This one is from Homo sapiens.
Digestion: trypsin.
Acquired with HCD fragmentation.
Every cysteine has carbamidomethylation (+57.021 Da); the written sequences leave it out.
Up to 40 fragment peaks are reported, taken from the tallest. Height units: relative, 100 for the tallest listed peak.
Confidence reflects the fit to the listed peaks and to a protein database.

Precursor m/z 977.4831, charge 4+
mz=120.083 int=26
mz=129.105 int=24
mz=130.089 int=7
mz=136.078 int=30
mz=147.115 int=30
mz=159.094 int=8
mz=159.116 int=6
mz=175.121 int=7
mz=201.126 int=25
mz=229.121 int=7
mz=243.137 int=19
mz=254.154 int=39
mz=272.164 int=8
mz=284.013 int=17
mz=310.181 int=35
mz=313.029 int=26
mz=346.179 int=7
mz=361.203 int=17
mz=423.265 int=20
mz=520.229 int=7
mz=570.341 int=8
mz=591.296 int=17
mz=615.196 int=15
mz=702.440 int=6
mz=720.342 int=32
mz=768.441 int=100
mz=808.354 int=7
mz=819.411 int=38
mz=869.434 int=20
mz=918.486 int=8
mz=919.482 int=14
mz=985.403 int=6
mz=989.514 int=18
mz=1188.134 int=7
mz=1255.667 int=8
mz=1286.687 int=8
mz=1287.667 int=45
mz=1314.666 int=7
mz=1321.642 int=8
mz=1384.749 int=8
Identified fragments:
mz,ion
120.08,immonium F
136.08,immonium Y
159.09,immonium W
175.12,y(1)
254.15,int. SLA-H2O
272.16,int. SLA
361.20,y(2)
591.30,y(4)
720.34,y(5)
819.41,y(6)
918.49,y(7)
989.51,y(8)
1286.69,y(11)
Best candidate: FPAAQPPDPNQPAKIETDYWPCPPSLAVVETEWR
Match probability: 60%
Other possibilities: anything else (40%)